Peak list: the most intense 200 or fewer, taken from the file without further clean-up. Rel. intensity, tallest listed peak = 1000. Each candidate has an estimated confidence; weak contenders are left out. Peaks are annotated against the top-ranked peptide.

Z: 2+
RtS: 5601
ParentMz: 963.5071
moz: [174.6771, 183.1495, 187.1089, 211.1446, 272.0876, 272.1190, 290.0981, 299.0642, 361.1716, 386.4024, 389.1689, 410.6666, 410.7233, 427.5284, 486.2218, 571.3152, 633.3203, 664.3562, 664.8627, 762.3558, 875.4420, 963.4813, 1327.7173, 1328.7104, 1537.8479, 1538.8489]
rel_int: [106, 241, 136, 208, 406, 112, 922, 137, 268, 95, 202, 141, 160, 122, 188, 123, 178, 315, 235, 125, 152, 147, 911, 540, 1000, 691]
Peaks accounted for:
y15	1537.85
b3	290.10
y13	1327.72
y15 13C	1538.85
y13 13C	1328.71
b3-H2O	272.09
y13 2+	664.36
a4	361.17
int PL-CO	183.15
y13 2+ 13C	664.86
int PL	211.14
b4	389.17
b5	486.22
y7	633.32
y9	875.44
y8	762.36
Peptide call: SSDVPLPLELLETGGSPSK, 90%
PTMs: none; Elemental formula: C84H140N20O31; Theoretical neutral mass: 1924.9993 Da; Error: +0.2 ppm; Cleavages seen: 7 of 18; Source protein: Serine/threonine-protein kinase Nek1 (Nek1, P51954); Protein positions: 603-621; Protein's organism: Mus musculus; Measured neutral mass: 1925.000 Da

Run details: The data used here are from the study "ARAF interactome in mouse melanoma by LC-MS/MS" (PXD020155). Species sampled: Mus musculus. Experimental condition: strain: NRAS-mutated mouse melanoma cells; material: cultured melanoma cells; medium: HAM F-12 with 10% fetal bovine serum; extract: anti-ARAF immunoprecipitation, on-bead tryptic digest. Protein digestion was performed with trypsin. The instrument in this experiment was Q Exactive HF-X; ions were fragmented by HCD.